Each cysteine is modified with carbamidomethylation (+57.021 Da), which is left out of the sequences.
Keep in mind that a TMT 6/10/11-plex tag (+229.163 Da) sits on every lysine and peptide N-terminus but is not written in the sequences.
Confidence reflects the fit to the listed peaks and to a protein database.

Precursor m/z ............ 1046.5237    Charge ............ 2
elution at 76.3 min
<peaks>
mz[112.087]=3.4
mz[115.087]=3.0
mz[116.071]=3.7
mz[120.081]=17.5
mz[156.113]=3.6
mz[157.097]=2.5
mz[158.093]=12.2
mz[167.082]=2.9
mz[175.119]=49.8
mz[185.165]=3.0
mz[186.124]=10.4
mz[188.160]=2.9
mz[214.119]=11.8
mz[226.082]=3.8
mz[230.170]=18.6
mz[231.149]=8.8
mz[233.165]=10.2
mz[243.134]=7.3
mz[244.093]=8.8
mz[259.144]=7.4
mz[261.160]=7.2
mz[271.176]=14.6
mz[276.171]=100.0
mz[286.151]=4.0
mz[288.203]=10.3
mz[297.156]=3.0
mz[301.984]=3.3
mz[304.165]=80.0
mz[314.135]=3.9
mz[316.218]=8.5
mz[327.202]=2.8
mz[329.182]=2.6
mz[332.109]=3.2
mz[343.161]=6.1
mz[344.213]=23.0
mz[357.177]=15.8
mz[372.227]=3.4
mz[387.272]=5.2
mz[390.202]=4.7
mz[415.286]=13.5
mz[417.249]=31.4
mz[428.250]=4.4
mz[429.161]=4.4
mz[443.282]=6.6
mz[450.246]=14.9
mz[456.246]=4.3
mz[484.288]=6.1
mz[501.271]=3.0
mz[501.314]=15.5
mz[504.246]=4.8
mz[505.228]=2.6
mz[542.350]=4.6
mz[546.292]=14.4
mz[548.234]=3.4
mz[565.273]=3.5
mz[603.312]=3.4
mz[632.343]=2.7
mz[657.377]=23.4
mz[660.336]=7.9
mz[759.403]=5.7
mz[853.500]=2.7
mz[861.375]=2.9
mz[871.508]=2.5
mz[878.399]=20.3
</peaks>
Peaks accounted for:
  175.119 y1
  657.377 b4
  344.213 b1
  878.399 y7
  230.170 whole tag
  120.081 imm(F)
  450.246 y3
  415.286 a2
  158.093 y1-17
  316.218 a1
  443.282 b2
  542.350 b3
  429.161 int. EDPS
  286.151 y2-17
  314.135 int. PSE
  565.273 y4
  112.087 imm(R-17)
  332.109 int. SED
  861.375 y7-17
  853.500 b6-18
  871.508 b6
Ranked matches:
* NVVDITVEDPSEDFQR - 0.99
Chemical formula: C87[13C]4H143N22[15N]O33 | Theoretical neutral mass: 2091.0323 Da | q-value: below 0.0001 | Precursor neutral mass: 2091.033 Da

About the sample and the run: Sample: Drosophila melanogaster. The sample: material: whole embryos; time: 3-5 h after egg laying (post-MZT); extract: iPOND streptavidin pull-down of EdU-labelled nascent chromatin; multiplexed conditions: EdU pulse and thymidine chase replicates. Proteolytic enzyme: trypsin. Fragmentation used: HCD.